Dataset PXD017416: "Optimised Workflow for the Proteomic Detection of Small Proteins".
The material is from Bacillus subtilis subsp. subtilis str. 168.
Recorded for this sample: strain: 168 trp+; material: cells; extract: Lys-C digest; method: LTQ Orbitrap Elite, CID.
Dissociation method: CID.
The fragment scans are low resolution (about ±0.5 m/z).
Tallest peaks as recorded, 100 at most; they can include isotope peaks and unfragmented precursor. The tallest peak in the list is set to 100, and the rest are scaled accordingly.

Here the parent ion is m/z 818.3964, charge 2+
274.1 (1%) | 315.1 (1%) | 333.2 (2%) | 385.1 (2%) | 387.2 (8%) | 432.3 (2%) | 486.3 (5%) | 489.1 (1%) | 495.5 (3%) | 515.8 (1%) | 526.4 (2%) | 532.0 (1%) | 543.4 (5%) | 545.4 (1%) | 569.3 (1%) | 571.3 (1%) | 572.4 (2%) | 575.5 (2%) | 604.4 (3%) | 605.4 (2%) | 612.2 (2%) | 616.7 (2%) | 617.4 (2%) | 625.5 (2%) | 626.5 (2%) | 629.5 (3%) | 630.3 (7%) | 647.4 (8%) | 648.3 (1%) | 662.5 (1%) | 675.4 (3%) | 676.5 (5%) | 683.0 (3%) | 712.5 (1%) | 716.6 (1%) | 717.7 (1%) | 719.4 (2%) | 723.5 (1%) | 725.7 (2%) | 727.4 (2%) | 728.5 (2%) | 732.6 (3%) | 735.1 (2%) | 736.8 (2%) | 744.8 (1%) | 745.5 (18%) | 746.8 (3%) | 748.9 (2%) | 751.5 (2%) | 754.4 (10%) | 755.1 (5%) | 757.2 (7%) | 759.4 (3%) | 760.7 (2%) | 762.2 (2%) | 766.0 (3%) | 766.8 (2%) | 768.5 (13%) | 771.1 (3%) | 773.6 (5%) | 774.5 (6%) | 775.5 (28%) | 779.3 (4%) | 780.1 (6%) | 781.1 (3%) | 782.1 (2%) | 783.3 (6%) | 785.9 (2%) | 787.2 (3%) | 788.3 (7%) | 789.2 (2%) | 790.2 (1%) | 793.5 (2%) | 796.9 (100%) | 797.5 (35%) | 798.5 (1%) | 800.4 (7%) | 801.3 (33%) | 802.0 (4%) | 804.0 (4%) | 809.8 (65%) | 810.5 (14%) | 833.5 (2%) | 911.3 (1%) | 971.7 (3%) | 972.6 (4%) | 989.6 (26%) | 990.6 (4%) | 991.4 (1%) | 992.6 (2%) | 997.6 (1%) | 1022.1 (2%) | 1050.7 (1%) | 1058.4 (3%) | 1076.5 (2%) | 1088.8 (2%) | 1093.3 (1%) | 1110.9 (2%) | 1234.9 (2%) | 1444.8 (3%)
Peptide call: [+43.0058]-GHFFDSETEVRIR (0.85)
PTMs: carbamylation on the N-terminus | Calculated monoisotopic mass: 1634.7801 Da | Precursor error: -1.1 ppm | Share of listed intensity explained: 25% | Bond coverage: 5 of 12 | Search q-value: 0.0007 | Order taken from the database: H2-F3, F4-D5, S6-E7, T8-E9, V10-R13
Peak annotations:
b3: 385.1
y8²⁺: 495.5
y4: 543.4
b5-H2O: 629.5
b5: 647.4
b5 M+1: 648.3
y12²⁺: 768.5
y6: 773.6
precursor-H2O²⁺: 809.8
y8-H2O: 971.7
y8-NH3: 972.6
y8: 989.6
y8 M+1: 990.6
b12-NH3: 1444.8